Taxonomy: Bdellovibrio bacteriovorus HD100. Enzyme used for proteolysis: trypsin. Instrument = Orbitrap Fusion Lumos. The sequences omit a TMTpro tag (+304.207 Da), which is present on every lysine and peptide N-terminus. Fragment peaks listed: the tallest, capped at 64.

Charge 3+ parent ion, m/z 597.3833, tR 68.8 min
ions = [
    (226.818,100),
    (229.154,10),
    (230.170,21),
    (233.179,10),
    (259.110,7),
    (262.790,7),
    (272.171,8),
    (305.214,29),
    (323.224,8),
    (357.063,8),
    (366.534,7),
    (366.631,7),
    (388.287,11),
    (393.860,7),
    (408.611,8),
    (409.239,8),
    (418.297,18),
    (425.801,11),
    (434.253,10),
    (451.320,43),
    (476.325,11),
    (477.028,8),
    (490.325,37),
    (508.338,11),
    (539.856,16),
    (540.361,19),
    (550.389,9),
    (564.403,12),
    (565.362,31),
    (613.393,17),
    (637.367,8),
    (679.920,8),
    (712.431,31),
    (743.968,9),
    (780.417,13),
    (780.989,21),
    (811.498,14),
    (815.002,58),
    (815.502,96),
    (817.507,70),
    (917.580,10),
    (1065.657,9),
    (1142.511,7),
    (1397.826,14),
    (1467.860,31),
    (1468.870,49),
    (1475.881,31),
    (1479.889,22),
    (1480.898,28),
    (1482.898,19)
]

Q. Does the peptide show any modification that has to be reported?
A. Negative.

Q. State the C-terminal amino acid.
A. K, that is, lysine.

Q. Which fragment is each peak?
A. 305.214 cleaved tag, 418.297 b1, 425.801 b2^2+, 451.320 y1, 490.325 b3^2+, 508.338 y2, 539.856 b4^2+, 540.361 b4^2+ isotope, 565.362 y3, 613.393 b5^2+, 712.431 y4, 811.498 y5

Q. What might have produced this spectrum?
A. LKEVFGGK
Certainty: confident, 99%